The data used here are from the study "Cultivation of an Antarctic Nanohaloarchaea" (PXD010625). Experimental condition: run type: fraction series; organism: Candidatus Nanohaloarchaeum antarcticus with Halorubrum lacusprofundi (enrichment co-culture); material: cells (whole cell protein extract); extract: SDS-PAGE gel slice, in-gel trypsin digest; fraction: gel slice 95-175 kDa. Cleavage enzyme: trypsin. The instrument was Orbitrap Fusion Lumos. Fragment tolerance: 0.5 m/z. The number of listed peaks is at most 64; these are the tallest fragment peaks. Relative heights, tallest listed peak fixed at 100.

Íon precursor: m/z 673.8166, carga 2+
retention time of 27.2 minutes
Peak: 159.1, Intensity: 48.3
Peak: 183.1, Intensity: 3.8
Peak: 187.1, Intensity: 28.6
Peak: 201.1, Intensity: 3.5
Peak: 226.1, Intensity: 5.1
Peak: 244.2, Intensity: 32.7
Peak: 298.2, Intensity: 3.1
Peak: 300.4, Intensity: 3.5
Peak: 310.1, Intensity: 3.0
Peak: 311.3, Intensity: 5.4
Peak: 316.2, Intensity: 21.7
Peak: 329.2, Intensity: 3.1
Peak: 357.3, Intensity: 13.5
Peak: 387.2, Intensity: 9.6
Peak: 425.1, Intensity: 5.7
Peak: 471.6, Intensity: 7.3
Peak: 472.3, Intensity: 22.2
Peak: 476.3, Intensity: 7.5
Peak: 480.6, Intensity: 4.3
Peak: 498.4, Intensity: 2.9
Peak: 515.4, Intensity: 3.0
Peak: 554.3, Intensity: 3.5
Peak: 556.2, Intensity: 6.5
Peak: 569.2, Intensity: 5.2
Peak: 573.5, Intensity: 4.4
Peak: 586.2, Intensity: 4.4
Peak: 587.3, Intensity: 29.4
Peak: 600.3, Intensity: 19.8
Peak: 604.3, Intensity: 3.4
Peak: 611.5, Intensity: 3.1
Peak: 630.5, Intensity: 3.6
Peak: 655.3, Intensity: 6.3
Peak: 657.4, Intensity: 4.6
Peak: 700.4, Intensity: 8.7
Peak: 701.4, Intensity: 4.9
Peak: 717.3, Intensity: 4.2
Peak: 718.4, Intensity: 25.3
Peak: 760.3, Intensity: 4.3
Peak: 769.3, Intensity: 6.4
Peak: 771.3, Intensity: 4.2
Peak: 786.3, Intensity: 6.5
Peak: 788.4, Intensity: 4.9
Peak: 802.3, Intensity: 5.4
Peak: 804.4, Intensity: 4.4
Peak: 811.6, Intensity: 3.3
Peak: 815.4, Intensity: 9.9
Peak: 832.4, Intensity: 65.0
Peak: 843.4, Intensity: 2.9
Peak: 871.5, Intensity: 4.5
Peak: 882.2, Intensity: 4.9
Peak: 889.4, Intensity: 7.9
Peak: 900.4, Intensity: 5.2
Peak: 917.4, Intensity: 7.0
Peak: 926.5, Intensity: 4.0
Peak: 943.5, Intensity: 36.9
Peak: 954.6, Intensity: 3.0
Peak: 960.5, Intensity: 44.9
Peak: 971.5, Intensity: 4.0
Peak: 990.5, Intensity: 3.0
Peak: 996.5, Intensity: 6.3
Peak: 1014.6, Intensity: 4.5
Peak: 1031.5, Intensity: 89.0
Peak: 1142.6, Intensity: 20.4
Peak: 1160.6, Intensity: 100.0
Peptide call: SVEAQNMDDLPK (confidence 0.99)
PTMs: none
Elemental formula: C55H91N15O22S
Share of listed intensity explained: 76%
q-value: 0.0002
Observed mass: 1345.619 Da
Order not shown by the fragments: P11-K12
Annotation: 159.1 -> a2, 187.1 -> b2, 226.1 -> y2-H2O, 244.2 -> y2, 298.2 -> b3-H2O, 316.2 -> b3, 357.3 -> y3, 387.2 -> b4, 472.3 -> y4, 515.4 -> b5, 569.2 -> y5-H2O, 587.3 -> y5, 630.5 -> y11++, 700.4 -> y6-H2O, 718.4 -> y6, 760.3 -> b7, 815.4 -> y7-NH3, 832.4 -> y7, 943.5 -> y8-NH3, 960.5 -> y8, 990.5 -> b9, 1031.5 -> y9, 1142.6 -> y10-H2O, 1160.6 -> y10